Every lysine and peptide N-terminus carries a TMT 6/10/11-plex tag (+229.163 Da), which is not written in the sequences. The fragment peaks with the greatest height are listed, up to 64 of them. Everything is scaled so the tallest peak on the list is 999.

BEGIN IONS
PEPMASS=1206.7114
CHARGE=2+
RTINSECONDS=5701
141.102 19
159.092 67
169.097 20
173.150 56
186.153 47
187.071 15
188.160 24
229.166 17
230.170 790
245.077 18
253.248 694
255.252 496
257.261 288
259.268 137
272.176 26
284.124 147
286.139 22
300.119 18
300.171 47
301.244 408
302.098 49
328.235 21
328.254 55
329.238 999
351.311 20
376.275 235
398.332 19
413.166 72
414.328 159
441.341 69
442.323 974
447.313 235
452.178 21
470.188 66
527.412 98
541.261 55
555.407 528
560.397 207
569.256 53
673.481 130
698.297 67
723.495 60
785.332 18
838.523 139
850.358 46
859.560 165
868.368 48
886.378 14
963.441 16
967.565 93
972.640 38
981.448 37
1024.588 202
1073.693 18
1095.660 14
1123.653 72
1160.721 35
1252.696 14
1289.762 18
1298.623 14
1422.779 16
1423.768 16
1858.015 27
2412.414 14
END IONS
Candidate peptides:
1) VILPADEGVESTIWLLAK: high, 99%
Chemical formula: C107[13C]8H188N22[15N]2O31; Calculated monoisotopic mass: 2411.4081 Da; Mass error: +0.0 ppm; Explained intensity: 73%; Residues the ladder does not order: P4-A5
Annotated peaks: 141.102 = internal PA-CO; 159.092 = immonium W; 169.097 = internal PA; 187.071 = internal AD; 230.170 = tag ion; 245.077 = internal DE; 272.176 = internal IW-CO; 284.124 = internal PAD; 286.139 = internal EGV; 300.171 = internal IW; 301.244 = a_1; 302.098 = internal DEG; 329.238 = b_1; 376.275 = y_1; 413.166 = internal PADE; 414.328 = a_2; 442.323 = b_2; 447.313 = y_2; 470.188 = internal PADEG; 527.412 = a_3; 555.407 = b_3; 560.397 = y_3; 569.256 = internal PADEGV; 673.481 = y_4; 723.495 = b_5; 838.523 = b_6; 859.560 = y_5; 967.565 = b_7; 972.640 = y_6; 1024.588 = b_8; 1073.693 = y_7; 1095.660 = a_9; 1123.653 = b_9; 1160.721 = y_8; 1252.696 = b_10; 1289.762 = y_9; 1422.779 = b_12-H2O; 1858.015 = y_15; 2412.414 = prec

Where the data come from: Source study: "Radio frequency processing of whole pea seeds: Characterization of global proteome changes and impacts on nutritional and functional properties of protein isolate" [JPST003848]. Biological source: Lathyrus oleraceus subsp. oleraceus. Recorded for this sample: material: seed protein isolate. Enzyme used for proteolysis: trypsin. Note that the instrument was Q Exactive.